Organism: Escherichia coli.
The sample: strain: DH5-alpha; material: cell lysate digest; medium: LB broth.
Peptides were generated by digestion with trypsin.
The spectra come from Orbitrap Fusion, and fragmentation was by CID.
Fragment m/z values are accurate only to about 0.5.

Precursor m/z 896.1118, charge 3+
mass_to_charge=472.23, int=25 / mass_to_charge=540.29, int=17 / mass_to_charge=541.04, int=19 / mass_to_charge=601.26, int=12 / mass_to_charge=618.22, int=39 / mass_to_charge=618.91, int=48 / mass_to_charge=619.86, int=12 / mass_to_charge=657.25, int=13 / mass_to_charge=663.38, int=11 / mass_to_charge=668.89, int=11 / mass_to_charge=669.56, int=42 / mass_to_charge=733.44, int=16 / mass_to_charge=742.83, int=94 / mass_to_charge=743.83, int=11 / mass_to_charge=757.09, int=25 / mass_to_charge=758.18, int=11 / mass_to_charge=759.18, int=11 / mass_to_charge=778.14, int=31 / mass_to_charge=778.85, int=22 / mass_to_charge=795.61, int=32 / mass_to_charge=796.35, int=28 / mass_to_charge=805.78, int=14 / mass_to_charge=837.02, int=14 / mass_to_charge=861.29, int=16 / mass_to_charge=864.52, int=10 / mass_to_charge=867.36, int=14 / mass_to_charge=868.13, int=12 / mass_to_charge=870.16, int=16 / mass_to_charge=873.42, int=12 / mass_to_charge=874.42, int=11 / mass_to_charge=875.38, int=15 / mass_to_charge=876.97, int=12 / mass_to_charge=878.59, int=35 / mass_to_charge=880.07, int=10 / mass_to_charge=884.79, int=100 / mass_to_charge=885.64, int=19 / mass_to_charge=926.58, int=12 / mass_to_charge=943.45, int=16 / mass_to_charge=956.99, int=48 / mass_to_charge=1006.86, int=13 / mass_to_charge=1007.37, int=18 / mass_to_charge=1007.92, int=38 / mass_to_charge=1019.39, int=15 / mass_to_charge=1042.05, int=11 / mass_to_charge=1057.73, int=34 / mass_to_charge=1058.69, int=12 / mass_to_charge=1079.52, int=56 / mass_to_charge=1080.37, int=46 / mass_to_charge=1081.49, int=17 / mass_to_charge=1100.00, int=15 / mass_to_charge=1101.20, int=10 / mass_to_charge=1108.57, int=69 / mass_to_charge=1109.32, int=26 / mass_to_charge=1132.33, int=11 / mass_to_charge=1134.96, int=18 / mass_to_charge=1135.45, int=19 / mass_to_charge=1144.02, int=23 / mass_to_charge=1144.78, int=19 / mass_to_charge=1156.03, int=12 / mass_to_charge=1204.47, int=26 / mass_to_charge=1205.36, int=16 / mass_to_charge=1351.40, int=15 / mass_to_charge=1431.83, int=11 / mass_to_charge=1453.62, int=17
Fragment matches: {"472.23": "b(4)", "540.29": "y(7)(2+)", "657.25": "b(6)-17", "668.89": "y(9)(2+)", "742.83": "y(10)(2+)", "778.14": "y(11)(2+)", "795.61": "b(14)-18(2+)", "873.42": "b(8)-17", "956.99": "y(14)(2+)", "1007.37": "y(15)(2+)", "1019.39": "b(9)", "1057.73": "y(16)(2+)", "1079.52": "y(7)", "1080.37": "y(7) M+1", "1132.33": "b(10)", "1144.02": "y(18)(2+)", "1156.03": "b(20)(2+)"}
Leading candidate: (ac)-TEQATTTDELAFTRPYGEQEK(tmt)
Match probability: 99%
Modified residues: acetylation on the N-terminus and a TMT 6/10/11-plex tag on K21
Chemical formula: C113[13C]4H181N28[15N]O43
Theoretical neutral mass: 2685.2973 Da
Error: +6.1 ppm
Cleavages seen: 11 of 20
From protein: Malate synthase A (aceB, P08997)
Position in protein: 2-22
Species: Escherichia coli